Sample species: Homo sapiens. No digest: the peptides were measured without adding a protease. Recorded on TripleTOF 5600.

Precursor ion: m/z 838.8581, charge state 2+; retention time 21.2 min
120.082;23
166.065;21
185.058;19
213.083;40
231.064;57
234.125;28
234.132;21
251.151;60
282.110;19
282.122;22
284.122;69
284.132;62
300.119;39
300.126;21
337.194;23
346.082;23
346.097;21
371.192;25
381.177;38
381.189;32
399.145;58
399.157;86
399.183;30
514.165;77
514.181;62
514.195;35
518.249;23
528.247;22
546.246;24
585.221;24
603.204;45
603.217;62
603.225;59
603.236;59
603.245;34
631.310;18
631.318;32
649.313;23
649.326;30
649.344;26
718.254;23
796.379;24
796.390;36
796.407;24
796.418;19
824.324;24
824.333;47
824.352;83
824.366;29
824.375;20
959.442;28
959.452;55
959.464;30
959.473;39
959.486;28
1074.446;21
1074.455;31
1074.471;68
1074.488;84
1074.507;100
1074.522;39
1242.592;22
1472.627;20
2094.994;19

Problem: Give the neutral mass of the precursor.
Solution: 1675.702 Da [(m/z − 1.00728) × 2].

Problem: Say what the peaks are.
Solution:
y6: 603.225
y7: 718.254
b2: 251.151
b6: 649.326
b7: 796.407
b8: 959.464
b9: 1074.488
b11: 1242.592
b13: 1472.627
y6-H2O: 585.221
b6-H2O: 631.318
imm F: 120.082

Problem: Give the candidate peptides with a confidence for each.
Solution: IHPDSVFYDPADDDA
Confidence in the match: 0.99

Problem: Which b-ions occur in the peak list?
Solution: b2, b6, b7, b8, b9, b11 and b13.

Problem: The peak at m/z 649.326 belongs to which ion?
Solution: The peak at m/z 649.326 is the ion b6, which here means the first 6 residues (IHPDSV), charge 1+.

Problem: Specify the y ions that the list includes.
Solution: y6 and y7.

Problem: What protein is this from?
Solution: Integral membrane protein DGCR2/IDD (DGCR2, P98153), residues 455 to 469.